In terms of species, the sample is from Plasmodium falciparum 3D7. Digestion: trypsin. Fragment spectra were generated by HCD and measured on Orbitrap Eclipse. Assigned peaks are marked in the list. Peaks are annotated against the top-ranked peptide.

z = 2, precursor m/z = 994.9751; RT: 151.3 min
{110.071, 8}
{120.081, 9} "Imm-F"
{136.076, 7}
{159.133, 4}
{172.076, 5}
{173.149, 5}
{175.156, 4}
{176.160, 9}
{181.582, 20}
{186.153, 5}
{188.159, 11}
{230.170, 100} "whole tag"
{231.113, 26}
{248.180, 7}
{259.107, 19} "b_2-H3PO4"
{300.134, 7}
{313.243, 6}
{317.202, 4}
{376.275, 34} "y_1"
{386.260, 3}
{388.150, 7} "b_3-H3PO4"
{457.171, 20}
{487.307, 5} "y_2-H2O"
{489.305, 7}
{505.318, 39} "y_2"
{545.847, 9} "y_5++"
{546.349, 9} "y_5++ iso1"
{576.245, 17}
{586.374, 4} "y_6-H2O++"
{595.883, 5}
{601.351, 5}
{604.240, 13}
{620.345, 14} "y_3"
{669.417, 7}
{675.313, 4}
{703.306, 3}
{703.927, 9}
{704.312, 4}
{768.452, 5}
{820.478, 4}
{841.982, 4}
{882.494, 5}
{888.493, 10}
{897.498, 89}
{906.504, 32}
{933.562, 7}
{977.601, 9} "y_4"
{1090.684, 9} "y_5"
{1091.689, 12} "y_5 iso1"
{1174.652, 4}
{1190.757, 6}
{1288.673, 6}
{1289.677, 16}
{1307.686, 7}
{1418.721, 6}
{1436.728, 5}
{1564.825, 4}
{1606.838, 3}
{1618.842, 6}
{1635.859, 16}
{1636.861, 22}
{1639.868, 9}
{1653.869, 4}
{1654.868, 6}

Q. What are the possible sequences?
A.
* (+42.01)-S(+79.97)FES(+79.97)FVLK(+229.16)DEK(+229.16) (0.99)

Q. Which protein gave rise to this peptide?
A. Magnesium transporter (PF3D7_1304200.1, A0A143ZWJ6), residues 2 to 12.

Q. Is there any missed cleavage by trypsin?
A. n = 1; after K8.

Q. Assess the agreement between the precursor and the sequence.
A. The computed m/z is 994.9748; the error is therefore +0.3 ppm.

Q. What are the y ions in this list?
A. y1, y2, y3, y4 and y5.